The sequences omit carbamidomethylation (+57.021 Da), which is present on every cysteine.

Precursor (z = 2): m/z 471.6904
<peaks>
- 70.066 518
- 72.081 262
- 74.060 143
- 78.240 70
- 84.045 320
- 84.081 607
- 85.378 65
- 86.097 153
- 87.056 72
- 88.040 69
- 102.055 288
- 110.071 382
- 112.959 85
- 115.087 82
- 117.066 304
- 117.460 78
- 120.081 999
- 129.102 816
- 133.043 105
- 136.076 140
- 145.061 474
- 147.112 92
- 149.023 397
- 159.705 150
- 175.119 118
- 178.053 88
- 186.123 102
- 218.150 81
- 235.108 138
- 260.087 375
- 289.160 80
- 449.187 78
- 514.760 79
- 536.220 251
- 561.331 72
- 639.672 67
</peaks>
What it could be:
- SGDFSCGGR | 0.99
Modifications: only the fixed ones; Chemical formula: C36H55N13O15S; Calculated mass: 941.3661 Da; Precursor error: +0.1 ppm; Matched intensity: 35%; Bonds covered: 6 of 8; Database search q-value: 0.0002; Protein: Low-density lipoprotein receptor (LDLR, P01130); Location: 70-78; Organism: Homo sapiens; Observed mass: 941.366 Da; Stretches of unproven order: S1-G2
Peak identities: 88.040 (imm D), 117.066 (a(2)), 120.081 (imm F), 133.043 (imm C(cam)), 145.061 (b(2)), 175.119 (y(1)), 260.087 (b(3)), 289.160 (y(3)), 449.187 (y(4)), 536.220 (y(5))

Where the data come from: Species of origin: Homo sapiens. Sample details: material: cerebrospinal fluid. Digestion: trypsin. Which instrument? Q Exactive. These are deconvoluted peaks, so an ion of higher charge, the precursor included, can appear at its 1+ m/z.